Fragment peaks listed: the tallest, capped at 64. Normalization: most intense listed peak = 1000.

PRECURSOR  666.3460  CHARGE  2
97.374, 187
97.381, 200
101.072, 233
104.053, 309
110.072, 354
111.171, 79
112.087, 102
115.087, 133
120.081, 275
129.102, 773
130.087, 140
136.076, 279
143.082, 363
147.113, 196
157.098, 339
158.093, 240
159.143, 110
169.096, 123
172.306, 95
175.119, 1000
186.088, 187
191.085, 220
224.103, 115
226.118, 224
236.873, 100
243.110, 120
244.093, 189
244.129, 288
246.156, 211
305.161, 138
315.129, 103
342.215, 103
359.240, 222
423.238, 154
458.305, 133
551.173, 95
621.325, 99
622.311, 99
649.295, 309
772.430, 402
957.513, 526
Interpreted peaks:
y1 +R 175.119
y2 +A 246.156
y3 +I 359.240
y4 +V 458.305
y7 +GQE 772.430
y9 +GQ 957.513
b2 +GV 157.098
b3 +S 244.129
y1-NH3 158.093
y3-NH3 342.215
b3-H2O 226.118
a2 129.102
int(GQ) 186.088
int(GQG) 243.110
int(GQE) 315.129
imm Q 101.072
imm M 104.053
imm R-NH3 112.087
Candidate sequences:
1) GVSMGQGQEVIAR [secure]
Error: +8.3 ppm; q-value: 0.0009; Neutral mass: 1330.677 Da; Termini: one end was not made by the enzyme; Residues the ladder does not order: G1-V2, G5-Q6, G7-E9

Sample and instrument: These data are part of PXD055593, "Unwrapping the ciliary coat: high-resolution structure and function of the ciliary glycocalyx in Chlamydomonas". The sample was obtained from Chlamydomonas reinhardtii. Conditions of this sample: strain: M32; genotype: wild type; material: isolated cilia. The proteins had been digested by trypsin. Instrument: Q Exactive HF, HCD.